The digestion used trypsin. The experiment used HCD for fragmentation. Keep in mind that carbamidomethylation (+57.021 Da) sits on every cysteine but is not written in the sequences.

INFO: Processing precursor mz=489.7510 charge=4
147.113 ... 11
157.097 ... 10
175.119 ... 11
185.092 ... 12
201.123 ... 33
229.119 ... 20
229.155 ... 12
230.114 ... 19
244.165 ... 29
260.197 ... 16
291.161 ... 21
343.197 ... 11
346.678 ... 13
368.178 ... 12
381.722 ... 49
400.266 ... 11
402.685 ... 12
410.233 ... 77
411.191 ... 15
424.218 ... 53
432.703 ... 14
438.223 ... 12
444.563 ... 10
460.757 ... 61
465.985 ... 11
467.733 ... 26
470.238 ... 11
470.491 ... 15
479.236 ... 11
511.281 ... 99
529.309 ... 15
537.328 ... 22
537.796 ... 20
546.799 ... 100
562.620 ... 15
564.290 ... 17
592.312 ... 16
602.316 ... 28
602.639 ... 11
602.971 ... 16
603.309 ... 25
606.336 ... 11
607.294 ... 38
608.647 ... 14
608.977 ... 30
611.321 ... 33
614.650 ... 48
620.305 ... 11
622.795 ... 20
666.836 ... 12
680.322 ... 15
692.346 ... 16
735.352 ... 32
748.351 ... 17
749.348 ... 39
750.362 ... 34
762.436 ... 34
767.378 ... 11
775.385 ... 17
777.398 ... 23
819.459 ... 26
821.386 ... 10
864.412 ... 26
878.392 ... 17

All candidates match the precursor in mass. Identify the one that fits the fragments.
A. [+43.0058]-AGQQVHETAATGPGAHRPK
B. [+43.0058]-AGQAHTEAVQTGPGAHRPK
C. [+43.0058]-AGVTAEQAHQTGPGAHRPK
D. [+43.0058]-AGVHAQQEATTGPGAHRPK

D, sequence [+43.0058]-AGVHAQQEATTGPGAHRPK. Matches (b and y ions) = 10 for A, 10 for B, 11 for C and 19 for D.

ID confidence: 0.99
Fragment matches:
147.113,y1
244.165,y2
400.266,y3
537.328,y4
762.436,y7
381.722,y7++
819.459,y8
410.233,y8++
460.757,y9++
511.281,y10++
546.799,y11++
611.321,y12++
562.620,y16+++
614.650,y18+++
479.236,b5
607.294,b6
735.352,b7
368.178,b7++
432.703,b8++
537.796,y11-H2O++
602.316,y12-H2O++
666.836,y13-NH3++
157.097,int GV